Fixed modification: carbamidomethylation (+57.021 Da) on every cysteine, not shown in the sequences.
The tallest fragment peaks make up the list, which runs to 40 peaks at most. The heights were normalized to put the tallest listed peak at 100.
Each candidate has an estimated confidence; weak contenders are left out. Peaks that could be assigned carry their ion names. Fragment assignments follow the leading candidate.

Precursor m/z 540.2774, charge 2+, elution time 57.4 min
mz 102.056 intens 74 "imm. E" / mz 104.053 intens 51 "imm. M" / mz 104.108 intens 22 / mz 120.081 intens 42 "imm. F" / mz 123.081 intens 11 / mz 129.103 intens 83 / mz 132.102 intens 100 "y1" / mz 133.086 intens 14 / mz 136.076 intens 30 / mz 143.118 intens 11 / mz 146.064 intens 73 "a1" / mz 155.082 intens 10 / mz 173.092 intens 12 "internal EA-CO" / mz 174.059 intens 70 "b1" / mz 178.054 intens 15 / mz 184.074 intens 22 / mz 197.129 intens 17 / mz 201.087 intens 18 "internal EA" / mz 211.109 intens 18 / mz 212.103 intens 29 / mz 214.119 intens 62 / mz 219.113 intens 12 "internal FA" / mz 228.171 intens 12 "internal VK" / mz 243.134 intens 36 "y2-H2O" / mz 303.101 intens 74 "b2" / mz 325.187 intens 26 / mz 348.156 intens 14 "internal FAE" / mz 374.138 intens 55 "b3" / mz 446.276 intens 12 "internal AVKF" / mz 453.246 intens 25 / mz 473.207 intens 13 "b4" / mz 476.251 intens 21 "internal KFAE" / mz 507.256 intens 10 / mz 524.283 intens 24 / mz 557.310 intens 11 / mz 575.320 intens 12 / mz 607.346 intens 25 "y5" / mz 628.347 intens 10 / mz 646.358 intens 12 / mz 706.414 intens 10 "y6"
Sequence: [+42.0106]-MEAVKFAEL (prob. 0.99)
Molecular formula: C49H78N10O15S
Theoretical neutral mass: 1078.5369 Da
Mass error: +3.1 ppm
Intensity explained: 60%
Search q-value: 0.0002
Order not shown by the fragments: K5-E8

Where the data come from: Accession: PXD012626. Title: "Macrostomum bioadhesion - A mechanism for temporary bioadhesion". The sample was obtained from Macrostomum lignano. Sample conditions: strain: DV1; material: tail tissue; extract: deglycosylated. The sample was digested using Lys-N. Instrument = Q Exactive; fragmentation = HCD.